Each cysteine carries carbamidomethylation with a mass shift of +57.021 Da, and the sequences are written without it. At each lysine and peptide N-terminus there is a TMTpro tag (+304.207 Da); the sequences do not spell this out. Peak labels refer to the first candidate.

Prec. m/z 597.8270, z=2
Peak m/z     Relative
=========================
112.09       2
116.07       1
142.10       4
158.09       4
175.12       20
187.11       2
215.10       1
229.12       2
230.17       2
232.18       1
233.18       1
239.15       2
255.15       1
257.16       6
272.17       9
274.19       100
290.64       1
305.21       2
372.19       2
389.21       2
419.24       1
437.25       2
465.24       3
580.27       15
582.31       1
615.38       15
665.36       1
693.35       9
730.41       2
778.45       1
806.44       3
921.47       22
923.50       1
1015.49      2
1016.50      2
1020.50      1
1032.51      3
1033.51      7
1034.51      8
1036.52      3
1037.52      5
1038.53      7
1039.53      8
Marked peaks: y2 = 274.19; b5 = 921.47; y1 = 175.12; b2 = 580.27; y5 = 615.38; b3 = 693.35; y2-NH3 = 257.16; y1-NH3 = 158.09; b4 = 806.44; b1 = 465.24; y6 = 730.41; tag ion = 305.21; int DV-CO = 187.11; a1 = 437.25; int DL = 229.12; immonium R-NH3 = 112.09; y3-NH3 = 372.19; y3 = 389.21; a3 = 665.36; a4 = 778.45; int DV = 215.10
Top hit: CDLIDVR
Assignment confidence: secure, 99%
Could also be: none
Chemical formula: C44[13C]7H88N12[15N]2O16S | Precursor mass error: -0.4 ppm | Share of listed intensity explained: 75% | Bonds covered: 6 of 6 | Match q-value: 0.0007 | Protein: Ras-related protein Rab-22A (RAB22A, Q9UL26) | Protein's organism: Homo sapiens | Measured neutral mass: 1193.639 Da | Order taken from the database: none

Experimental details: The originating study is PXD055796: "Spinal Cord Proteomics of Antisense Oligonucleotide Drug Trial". Sample: Homo sapiens. Conditions of this sample: run type: fraction series; material: spinal cord tissue; extract: high-pH reversed-phase peptide fraction; fraction: 58. Enzyme used for proteolysis: trypsin. Instrument used: Orbitrap Astral. Fragmentation used: HCD.